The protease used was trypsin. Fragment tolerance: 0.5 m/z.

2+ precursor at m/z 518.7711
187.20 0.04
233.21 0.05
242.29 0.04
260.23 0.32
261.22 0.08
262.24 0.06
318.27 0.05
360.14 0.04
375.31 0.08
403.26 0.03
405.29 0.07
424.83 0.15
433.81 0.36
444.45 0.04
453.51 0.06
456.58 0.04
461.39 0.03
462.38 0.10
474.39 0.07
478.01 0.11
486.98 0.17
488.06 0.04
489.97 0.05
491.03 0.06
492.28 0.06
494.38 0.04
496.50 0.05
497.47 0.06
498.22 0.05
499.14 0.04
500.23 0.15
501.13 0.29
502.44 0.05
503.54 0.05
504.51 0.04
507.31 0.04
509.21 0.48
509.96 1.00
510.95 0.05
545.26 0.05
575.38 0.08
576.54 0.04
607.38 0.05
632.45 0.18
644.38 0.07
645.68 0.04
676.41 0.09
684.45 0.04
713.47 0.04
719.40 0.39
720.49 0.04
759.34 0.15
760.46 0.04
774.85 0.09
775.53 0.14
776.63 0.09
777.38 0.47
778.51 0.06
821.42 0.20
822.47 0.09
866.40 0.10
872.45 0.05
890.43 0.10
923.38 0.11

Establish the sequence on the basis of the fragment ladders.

The precursor has m/z 518.7711 and charge 2+, which gives a neutral mass of 1035.528 Da.

y ladder, starting at 19.018 for water plus a proton, read from the C-terminus:
y2 260.23: +241.21 = maybe K/Q + L/I; order not shown
y3 375.31: +115.08 = D
y4 474.39: +99.08 = V
y5 575.38: +100.99 = T
y6 632.45: +57.07 = G
y7 719.40: +86.95 = S
y8 866.40: +147.00 = perhaps F, or M(+15.99)
y9 923.38: +56.98 = G
How far from the last y ion to MH+? 113.15 = L/I

b fragments, read from the N-terminus, starting with one proton (1.007):
b(n) 318.27: +317.26 = maybe M + W; order not shown
b(n) 405.29: +87.02 = S
b(n) 777.38: +372.09 = perhaps W + W
b(n) 890.43: +113.05 = L/I
Subtracting water and the last b ion from MH+: 128.09 = K/Q

From these steps alone: LG[147.00 Da]SGTVDL(K/Q). L = Leu or Ile.

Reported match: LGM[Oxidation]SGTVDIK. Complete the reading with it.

- M[Oxidation]: calculated 147.035, observed 147.00
The whole peptide comes to 1035.527 Da, against 1035.528 measured.

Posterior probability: 99%
Identified fragments: 509.96 = parent-18^2+ | 777.38 = b8 | 719.40 = y7 | 433.81 = y8^2+ | 260.23 = y2 | 632.45 = y6 | 424.83 = y8-18^2+ | 759.34 = b8-18 | 923.38 = y9 | 462.38 = y9^2+ or b5 | 866.40 = y8 | 890.43 = b9 | 575.38 = y5 | 375.31 = y3 | 474.39 = y4 | 644.38 = b7-18 | 405.29 = b4 | 778.51 = b8 isotope | 872.45 = b9-18 | 545.26 = b6-18 | 318.27 = b3 | 576.54 = y5 isotope | 760.46 = b8-18 isotope | 242.29 = y2-18 | 720.49 = y7 isotope